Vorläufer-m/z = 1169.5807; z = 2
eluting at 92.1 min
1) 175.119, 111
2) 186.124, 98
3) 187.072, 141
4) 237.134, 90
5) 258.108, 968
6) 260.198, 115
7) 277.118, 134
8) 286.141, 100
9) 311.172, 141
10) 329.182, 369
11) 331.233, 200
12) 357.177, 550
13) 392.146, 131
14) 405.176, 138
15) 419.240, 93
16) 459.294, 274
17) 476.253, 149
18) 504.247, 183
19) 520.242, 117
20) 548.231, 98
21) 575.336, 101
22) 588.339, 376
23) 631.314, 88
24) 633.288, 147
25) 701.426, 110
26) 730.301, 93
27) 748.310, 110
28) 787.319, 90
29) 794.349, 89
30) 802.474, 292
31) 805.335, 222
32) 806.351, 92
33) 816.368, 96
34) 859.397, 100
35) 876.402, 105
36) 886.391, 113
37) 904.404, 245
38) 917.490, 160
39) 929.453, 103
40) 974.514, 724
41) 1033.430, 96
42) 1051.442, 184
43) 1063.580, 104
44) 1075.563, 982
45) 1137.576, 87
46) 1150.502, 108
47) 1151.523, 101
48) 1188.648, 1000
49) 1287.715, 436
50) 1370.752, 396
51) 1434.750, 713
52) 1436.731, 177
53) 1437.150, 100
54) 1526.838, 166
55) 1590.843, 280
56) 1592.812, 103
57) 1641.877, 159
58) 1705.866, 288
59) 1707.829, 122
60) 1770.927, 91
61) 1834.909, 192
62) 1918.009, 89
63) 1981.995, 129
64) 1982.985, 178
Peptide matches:
1. ADAVFEDGVM(+15.99)VLTGDTIEQAIK	99%
Mods: oxidation on M10
Mass error: +2.5 ppm
Cleavages seen: 19 of 21
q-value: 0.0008
Protein's organism: Ectocarpus siliculosus
Precursor neutral mass: 2337.147 Da
Peptide ends: one end was not made by the enzyme
Peak annotations: [(187.072, "b2"), (258.108, "b3"), (260.198, "y2"), (277.118, "internal-FE"), (286.141, "internal-DAV"), (329.182, "a4"), (331.233, "y3"), (357.177, "b4"), (392.146, "internal-FED"), (459.294, "y4"), (476.253, "a5"), (504.247, "b5"), (588.339, "y5"), (633.288, "b6"), (701.426, "y6"), (730.301, "b7-H2O"), (748.310, "b7"), (787.319, "b8-H2O"), (802.474, "y7"), (805.335, "b8"), (886.391, "b9-H2O"), (904.404, "b9"), (917.490, "y8"), (974.514, "y9"), (1033.430, "b10-H2O"), (1051.442, "b10"), (1075.563, "y10"), (1137.576, "parent-CH4SO²⁺"), (1150.502, "b11"), (1188.648, "y11"), (1287.715, "y12"), (1370.752, "y13-CH4SO"), (1434.750, "y13"), (1526.838, "y15-CH4SO"), (1590.843, "y15"), (1641.877, "y16-CH4SO"), (1705.866, "y16"), (1834.909, "y17"), (1981.995, "y18"), (1982.985, "y18+i")]

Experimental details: Source species: Ectocarpus siliculosus. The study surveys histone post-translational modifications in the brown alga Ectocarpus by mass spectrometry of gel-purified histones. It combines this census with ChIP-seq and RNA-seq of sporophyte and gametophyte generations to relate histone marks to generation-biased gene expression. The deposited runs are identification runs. The sample: strain: Ec32; material: histones from isolated nuclei; extract: acid-extracted histones, SDS-PAGE gel band, protease digest. Peptides were generated by digestion with trypsin. Instrument: Q Exactive HF-X, HCD.